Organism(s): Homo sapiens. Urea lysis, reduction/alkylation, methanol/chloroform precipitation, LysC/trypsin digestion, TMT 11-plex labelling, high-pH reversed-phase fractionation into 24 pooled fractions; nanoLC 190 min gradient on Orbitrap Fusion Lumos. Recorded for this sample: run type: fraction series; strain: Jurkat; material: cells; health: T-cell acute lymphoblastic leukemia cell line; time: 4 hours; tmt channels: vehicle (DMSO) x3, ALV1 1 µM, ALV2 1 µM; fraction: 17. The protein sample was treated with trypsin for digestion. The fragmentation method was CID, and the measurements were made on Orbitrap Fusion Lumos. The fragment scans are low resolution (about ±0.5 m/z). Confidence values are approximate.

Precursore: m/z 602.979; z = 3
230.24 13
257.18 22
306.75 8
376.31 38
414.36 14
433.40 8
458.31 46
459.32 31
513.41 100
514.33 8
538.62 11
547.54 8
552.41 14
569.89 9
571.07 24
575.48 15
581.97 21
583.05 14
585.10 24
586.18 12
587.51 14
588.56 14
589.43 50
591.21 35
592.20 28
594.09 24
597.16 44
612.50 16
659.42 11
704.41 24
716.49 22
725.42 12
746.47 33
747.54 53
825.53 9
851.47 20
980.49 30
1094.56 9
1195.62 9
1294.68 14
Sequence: [+229.1629]-QGC[+57.0215]EFENTVHK[+229.1629]
Reliability: confident
Mods: a TMT 6/10/11-plex tag on the N-terminus, carbamidomethylation on C3 and a TMT 6/10/11-plex tag on K11; Calculated monoisotopic mass: 1805.9136 Da; Explained intensity: 51%; Backbone bonds with an ion: 9 of 10; Protein: C-X-C chemokine receptor type 4 (CXCR4, P61073); Position in protein: 272-282; Species: Homo sapiens; Precursor neutral mass: 1805.915 Da; Stretches of unproven order: G2-C3
Ions assigned: [(376.31, "y1 +K[+229.1629]"), (513.41, "y2 +H"), (257.18, "y2²⁺"), (612.50, "y3 +V"), (306.75, "y3²⁺"), (414.36, "y5²⁺ +NT"), (552.41, "y7²⁺ +FE"), (725.42, "y10²⁺ +GC[+57.0215]E"), (575.48, "b3 +[+229.1629]-QGC[+57.0215]"), (704.41, "b4 +E"), (851.47, "b5 +F"), (980.49, "b6 +E"), (1094.56, "b7 +N"), (1195.62, "b8 +T"), (1294.68, "b9 +V"), (589.43, "b8-H2O²⁺"), (716.49, "b10²⁺ or y10-H2O²⁺"), (597.16, "prec-H2O³⁺"), (514.33, "y2 13C")]